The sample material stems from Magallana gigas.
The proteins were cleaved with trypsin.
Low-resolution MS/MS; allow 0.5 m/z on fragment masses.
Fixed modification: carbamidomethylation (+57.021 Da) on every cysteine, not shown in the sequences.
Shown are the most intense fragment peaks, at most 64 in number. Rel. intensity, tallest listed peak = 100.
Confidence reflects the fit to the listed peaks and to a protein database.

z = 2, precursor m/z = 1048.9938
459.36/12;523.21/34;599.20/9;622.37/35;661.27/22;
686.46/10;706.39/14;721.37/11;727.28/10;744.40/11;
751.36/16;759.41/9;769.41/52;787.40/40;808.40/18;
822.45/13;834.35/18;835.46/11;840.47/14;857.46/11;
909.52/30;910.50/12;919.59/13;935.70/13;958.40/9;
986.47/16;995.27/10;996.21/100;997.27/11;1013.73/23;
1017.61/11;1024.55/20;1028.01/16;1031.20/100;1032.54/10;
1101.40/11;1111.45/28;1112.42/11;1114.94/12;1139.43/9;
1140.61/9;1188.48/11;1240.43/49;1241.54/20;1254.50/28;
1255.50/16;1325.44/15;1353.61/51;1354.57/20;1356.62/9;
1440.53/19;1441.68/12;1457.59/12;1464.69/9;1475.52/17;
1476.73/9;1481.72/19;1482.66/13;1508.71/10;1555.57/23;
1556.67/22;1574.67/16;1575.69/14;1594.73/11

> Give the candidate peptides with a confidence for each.
ANMDALQLEDSTWVTQM[Oxidation]K (prob. 90%)

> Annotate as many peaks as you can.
{"y4": 523.21, "y5": 622.37, "y6": 808.40, "y7": 909.52, "y9": 1111.45, "y10": 1240.43, "y11": 1353.61, "y12": 1481.72, "y13": 1594.73, "y17^2": 1013.73, "b7": 744.40, "b8": 857.46, "b9": 986.47, "b10": 1101.40, "b11": 1188.48, "b13": 1475.52, "b14": 1574.67, "b6-NH3": 599.20, "b7-NH3": 727.28, "b13-H2O": 1457.59, "a9": 958.40, "y7+i": 910.50, "y9+i": 1112.42, "y10+i": 1241.54, "y11+i": 1354.57, "y12+i": 1482.66, "b14+i": 1575.69}

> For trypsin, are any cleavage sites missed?
It has none.